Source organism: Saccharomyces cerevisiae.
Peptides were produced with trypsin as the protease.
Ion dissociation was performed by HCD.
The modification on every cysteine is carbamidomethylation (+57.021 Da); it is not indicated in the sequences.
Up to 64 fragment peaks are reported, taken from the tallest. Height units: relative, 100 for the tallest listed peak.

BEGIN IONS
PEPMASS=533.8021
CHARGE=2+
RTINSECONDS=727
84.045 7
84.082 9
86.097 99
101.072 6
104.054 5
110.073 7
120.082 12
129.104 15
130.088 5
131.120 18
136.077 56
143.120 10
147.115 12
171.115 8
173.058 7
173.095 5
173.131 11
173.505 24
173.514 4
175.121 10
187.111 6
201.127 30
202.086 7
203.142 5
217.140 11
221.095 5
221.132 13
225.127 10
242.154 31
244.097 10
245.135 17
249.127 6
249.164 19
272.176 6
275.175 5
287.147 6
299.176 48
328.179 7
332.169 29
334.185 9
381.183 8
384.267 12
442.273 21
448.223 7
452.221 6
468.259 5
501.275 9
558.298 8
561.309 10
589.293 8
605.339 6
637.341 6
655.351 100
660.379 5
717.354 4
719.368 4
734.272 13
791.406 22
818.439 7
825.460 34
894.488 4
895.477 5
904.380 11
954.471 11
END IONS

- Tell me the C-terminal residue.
  Lysine [K].

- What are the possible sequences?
  LQGLPGPEAGK
Match confidence: 99%
Not ruled out: none in contention

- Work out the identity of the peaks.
  y1 = 147.115 | y3 = 275.175 | y5 = 501.275 | y6 = 558.298 | y7 = 655.351 | y7^2 = 328.179 | y9 = 825.460 | b2 = 242.154 | b3 = 299.176 | y1-H2O = 129.104 | y1-NH3 = 130.088 | y2-NH3 = 187.111 | y7-H2O = 637.341 | y10-H2O^2 = 468.259 | b2-NH3 = 225.127 | int GL-CO = 143.120 | int GL = 171.115 | int PGPE = 381.183 | int PGPEA = 452.221 | imm. E-H2O = 84.045 | imm. K-NH3 = 84.082 | imm. L/I = 86.097 | imm. Q = 101.072